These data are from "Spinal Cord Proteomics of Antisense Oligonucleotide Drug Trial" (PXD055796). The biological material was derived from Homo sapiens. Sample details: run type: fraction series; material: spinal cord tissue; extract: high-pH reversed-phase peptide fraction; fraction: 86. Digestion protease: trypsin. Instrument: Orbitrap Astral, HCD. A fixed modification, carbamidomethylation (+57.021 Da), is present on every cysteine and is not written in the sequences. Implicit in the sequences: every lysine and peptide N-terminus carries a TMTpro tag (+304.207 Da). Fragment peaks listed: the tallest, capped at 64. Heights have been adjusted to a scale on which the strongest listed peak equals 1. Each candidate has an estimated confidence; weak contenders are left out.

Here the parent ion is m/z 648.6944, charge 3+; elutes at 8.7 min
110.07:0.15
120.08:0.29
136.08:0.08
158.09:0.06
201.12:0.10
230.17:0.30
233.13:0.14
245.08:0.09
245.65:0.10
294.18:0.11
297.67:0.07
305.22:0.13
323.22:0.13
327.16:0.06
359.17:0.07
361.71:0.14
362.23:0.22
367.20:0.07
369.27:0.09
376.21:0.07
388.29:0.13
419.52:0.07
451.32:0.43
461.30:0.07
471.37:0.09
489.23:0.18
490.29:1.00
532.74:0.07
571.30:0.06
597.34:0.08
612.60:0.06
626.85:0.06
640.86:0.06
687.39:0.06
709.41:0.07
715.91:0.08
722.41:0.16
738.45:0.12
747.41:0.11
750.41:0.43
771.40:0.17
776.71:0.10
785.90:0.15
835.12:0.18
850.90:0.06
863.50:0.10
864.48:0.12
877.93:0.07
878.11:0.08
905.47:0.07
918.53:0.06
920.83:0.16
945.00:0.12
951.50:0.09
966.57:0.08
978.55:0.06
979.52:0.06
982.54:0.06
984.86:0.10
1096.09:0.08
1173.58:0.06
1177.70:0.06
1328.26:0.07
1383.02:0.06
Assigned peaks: 451.32 y1 +K, 738.45 y4 +GT[-18.0106]F, 966.57 y6 +EV, 362.23 b1 +G, 490.29 b2 +Q, 750.41 b4 +PY, 863.50 b5 +I, 722.41 a4, 489.23 internal-PYID, 120.08 immonium F, 136.08 immonium Y, 305.22 whole tag
Plausible peptides: {"GQPYIDEVGT[-18.0106]FK": "80%"}
Measured neutral mass: 1943.061 Da